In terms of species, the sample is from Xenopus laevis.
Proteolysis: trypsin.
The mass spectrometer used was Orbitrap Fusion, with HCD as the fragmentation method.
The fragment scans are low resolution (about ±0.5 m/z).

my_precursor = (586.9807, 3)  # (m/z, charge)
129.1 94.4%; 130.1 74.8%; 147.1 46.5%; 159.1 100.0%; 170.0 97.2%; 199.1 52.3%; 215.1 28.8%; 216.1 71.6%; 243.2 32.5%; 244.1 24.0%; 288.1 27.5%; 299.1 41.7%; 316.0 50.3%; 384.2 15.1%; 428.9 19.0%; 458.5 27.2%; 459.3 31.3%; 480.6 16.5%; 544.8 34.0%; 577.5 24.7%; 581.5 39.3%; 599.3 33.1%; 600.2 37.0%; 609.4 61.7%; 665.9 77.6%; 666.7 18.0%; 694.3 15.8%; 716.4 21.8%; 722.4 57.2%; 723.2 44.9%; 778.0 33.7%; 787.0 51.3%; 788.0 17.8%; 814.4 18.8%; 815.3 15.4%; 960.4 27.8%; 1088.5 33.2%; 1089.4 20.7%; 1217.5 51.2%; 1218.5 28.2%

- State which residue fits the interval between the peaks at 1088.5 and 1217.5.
  It works out to 129.0, which fits glutamate (E) (residue mass 129.0).

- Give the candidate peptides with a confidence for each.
  WELIEGDAEKEALKK
Probability correct: 0.99

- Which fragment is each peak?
  W immonium 159.1 | y1-H2O 129.1 | y12²⁺ 665.9 | y11²⁺ 609.4 | y13²⁺ 722.4 | y14²⁺ 787.0 | y11 1217.5 | b2 316.0 | y1 147.1 | y10²⁺ 544.8 | y10 1088.5 | y4 459.3 | b3²⁺ 215.1 | y11 M+1 1218.5 | a2 288.1 | y8²⁺ 458.5 | y6 716.4 | y10 M+1 1089.4 | b3 428.9